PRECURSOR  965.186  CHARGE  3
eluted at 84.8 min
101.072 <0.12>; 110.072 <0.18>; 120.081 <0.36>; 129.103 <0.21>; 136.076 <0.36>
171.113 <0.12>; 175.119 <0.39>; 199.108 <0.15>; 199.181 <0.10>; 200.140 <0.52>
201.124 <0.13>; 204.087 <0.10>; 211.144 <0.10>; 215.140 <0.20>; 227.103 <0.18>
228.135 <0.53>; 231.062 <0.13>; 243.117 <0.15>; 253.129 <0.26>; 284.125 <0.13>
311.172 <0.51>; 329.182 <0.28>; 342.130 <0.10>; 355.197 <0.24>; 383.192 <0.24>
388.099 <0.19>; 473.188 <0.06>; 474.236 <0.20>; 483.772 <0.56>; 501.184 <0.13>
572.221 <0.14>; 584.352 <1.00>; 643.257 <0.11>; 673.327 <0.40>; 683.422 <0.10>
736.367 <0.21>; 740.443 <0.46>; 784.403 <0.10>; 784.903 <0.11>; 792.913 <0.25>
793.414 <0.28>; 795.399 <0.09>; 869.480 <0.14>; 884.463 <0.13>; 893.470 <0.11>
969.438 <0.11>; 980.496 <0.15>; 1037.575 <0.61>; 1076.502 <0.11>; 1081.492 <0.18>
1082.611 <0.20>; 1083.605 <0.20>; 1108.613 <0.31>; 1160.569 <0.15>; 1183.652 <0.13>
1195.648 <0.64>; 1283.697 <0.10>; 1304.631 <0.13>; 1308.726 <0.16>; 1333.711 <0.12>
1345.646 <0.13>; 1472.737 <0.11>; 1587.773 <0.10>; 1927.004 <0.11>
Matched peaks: y1 = 175.119, y5 = 584.352, y6 = 683.422, y7 = 740.443, y8 = 869.480, y9²⁺ = 483.772, y10 = 1037.575, y11 = 1108.613, y12 = 1195.648, y13 = 1308.726, b2 = 228.135, b3 = 329.182, b7 = 795.399, b14²⁺ = 736.367, b15²⁺ = 792.913, b19 = 1927.004, b3-H2O = 311.172, b4-H2O = 474.236, b15-NH3²⁺ = 784.403, b17-NH3²⁺ = 884.463, a2 = 200.140, int PE-CO = 199.108, int LS = 201.124, int PL = 211.144, int LT = 215.140, int PE = 227.103, int PEG = 284.125, int PEGV = 383.192, imm Q = 101.072, imm H = 110.072, imm F = 120.081, imm Y = 136.076, b15-NH3²⁺+i = 784.903, b15²⁺+i = 793.414
Hits:
#1 NLTYFGVVHGPSAQLLSAAPEGVPLAQR at M+1 90%
Mods: none
Elemental formula: C131H206N36O38
Explained intensity: 69%
Bond coverage: 14 of 27
Source protein: WD repeat-containing protein 54 (WDR54, Q9H977)
Protein positions: 30-57
Organism: Homo sapiens
Order not fixed by the main ion series: N1-L2, Y4-V7, V8-Q14, P24-Q27

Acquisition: Origin (species): Homo sapiens. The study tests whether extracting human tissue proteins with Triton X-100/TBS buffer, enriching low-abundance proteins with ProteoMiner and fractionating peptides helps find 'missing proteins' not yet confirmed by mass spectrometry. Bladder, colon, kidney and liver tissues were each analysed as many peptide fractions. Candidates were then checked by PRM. The sample: material: kidney tissue; method: LC-MS/MS, Q Exactive HF. Proteolytic enzyme: trypsin. Precursor fragmentation: HCD.